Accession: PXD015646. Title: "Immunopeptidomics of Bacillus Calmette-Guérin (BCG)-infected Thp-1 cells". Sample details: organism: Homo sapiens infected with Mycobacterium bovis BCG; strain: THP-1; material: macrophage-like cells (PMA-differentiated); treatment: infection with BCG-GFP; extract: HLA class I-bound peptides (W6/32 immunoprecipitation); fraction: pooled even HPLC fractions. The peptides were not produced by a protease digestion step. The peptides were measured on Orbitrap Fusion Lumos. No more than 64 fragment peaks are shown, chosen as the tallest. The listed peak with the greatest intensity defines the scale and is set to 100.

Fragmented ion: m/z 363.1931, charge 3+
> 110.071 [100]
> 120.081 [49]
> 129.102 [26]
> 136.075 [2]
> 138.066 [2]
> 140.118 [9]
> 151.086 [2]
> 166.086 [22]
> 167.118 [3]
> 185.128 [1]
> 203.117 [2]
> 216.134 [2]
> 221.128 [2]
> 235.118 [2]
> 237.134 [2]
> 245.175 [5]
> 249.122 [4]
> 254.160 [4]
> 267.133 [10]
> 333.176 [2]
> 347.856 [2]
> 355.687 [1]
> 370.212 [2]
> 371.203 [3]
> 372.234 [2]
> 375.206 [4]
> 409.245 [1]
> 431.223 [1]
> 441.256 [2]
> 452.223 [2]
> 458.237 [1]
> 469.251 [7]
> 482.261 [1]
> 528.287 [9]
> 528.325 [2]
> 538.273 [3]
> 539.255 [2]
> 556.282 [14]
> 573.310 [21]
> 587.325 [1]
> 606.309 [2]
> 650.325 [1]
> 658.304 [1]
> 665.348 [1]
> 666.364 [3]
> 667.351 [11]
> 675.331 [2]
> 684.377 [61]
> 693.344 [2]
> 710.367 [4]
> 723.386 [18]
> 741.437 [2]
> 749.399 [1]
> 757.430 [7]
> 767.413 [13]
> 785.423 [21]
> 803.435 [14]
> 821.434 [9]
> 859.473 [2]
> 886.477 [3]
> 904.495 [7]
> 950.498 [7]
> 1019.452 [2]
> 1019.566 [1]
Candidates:
* HPRTNSKTF [99%]
Modifications: none
Precursor error: +0.4 ppm
Bonds covered: 6 of 8
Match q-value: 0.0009
Source protein: Oxysterol-binding protein-related protein 8 (OSBPL8, Q9BZF1)
Position in protein: 498-506
Neutral mass: 1086.557 Da
Stretches of unproven order: R3-N5
Labelled peaks:
* 166.086 = y_1
* 267.133 = y_2
* 482.261 = y_4
* 950.498 = y_8
* 235.118 = b_2
* 606.309 = b_5
* 693.344 = b_6
* 821.434 = b_7
* 249.122 = y_2-H2O
* 675.331 = b_6-H2O
* 665.348 = a_6
* 216.134 = internal-SK
* 254.160 = internal-PR
* 431.223 = internal-TNSK
* 469.251 = internal-PRTN
* 556.282 = internal-PRTNS
* 684.377 = internal-PRTNSK
* 110.071 = imm. H
* 120.081 = imm. F